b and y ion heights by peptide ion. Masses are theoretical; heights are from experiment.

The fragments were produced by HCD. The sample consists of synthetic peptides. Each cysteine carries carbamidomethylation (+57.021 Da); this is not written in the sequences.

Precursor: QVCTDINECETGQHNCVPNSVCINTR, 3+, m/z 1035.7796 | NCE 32
175.119 77 y1
228.134 117 b2
276.167 40 y2
388.165 45 b3
390.210 94 y3
503.294 40 y4
530.764 30 y9++
604.240 23 b5
663.324 201 y5
762.393 63 y6
785.864 64 y13++
849.425 96 y7
878.404 40 y15++
928.928 40 y16++
963.468 45 y8
993.449 34 y17++
1060.520 999 y9
1073.465 52 y18++
1128.957 35 b19++
1137.986 26 y19++
1159.589 111 y10
1195.008 61 y20++
1251.550 33 y21++
1319.620 95 y11
1433.662 153 y12
1570.721 63 y13

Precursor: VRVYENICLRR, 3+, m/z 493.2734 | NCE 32
175.119 999 y1
256.177 66 b2
355.245 38 b3
359.213 60 y5++
416.235 202 y6++
437.743 31 b7++
444.304 43 y3
480.756 80 y7++
518.309 160 b4
562.287 219 y8++
604.335 114 y4
611.822 575 y9++
647.351 272 b5
652.351 158 b10++
717.419 44 y5
761.394 387 b6
874.478 73 b7

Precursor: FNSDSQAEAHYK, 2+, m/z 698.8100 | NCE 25
147.113 123 y1
262.119 724 b2
310.176 351 y2
349.151 203 b3
447.235 217 y3
464.178 159 b4
467.225 53 y8++
518.272 294 y4
551.210 51 b5
568.254 534 y10++
625.276 513 y11++
647.315 227 y5
679.268 63 b6
718.352 430 y6
750.305 57 b7
846.410 170 y7
879.348 47 b8
933.442 486 y8
950.385 31 b9
1048.469 326 y9
1087.444 169 b10
1135.501 999 y10
1249.544 53 y11
1250.507 109 b11

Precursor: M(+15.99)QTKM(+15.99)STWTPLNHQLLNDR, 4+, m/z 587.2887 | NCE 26
175.119 63 y1
276.101 39 b2
370.159 25 b6++
377.149 22 b3
404.189 22 y3
407.223 76 y10+++
420.683 40 b7++
440.905 34 y11+++
513.723 40 b8++
517.273 179 y4
561.804 46 y9++
564.247 76 b9++
610.331 999 y10++
612.773 21 b10++
630.357 129 y5
652.279 19 b5
657.335 35 y16+++
660.855 359 y11++
691.018 86 y17+++
733.704 58 y18+++
753.894 274 y12++
758.416 51 y6
804.418 43 y13++
840.359 72 b7
847.934 26 y14++
895.474 23 y7
1127.486 23 b9